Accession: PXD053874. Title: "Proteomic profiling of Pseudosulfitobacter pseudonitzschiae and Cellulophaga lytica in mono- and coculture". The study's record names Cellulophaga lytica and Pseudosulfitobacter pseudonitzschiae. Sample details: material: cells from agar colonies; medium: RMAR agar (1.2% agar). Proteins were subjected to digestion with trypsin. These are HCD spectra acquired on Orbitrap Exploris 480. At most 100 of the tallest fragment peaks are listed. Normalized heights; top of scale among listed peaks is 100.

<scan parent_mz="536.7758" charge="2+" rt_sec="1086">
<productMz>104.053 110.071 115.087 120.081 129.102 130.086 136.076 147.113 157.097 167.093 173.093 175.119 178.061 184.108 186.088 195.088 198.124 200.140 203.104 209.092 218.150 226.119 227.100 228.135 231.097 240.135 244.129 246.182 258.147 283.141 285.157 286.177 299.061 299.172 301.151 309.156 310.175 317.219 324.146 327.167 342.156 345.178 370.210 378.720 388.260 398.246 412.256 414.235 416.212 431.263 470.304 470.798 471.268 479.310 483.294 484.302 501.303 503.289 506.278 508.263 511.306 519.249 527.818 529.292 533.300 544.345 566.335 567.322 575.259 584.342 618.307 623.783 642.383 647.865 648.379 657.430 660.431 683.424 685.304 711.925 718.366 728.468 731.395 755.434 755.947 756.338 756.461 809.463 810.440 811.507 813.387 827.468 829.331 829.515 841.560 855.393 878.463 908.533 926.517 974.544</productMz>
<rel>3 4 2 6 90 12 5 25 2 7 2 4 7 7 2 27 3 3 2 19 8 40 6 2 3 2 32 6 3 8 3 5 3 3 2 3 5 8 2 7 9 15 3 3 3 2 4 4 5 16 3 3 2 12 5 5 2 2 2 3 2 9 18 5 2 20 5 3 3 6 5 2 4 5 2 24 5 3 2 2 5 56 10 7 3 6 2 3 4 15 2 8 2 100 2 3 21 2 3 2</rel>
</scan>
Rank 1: GHFLDDAVAK - secure
Calculated mass: 1071.5349 Da
Precursor error: +2.0 ppm
Bond coverage: 9 of 9
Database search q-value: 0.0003
Order not shown by the fragments: none
Fragment matches: 110.071 -> Imm-H, 120.081 -> Imm-F, 129.102 -> y1-H2O, 130.086 -> y1-NH3, 147.113 -> y1, 167.093 -> a2, 195.088 -> b2, 200.140 -> y2-H2O, 218.150 -> y2, 301.151 -> y6-NH3++, 317.219 -> y3, 324.146 -> b3-H2O, 342.156 -> b3, 388.260 -> y4, 503.289 -> y5, 508.263 -> y9++, 618.307 -> y6, 685.304 -> b6, 731.395 -> y7, 756.338 -> b7, 855.393 -> b8, 878.463 -> y8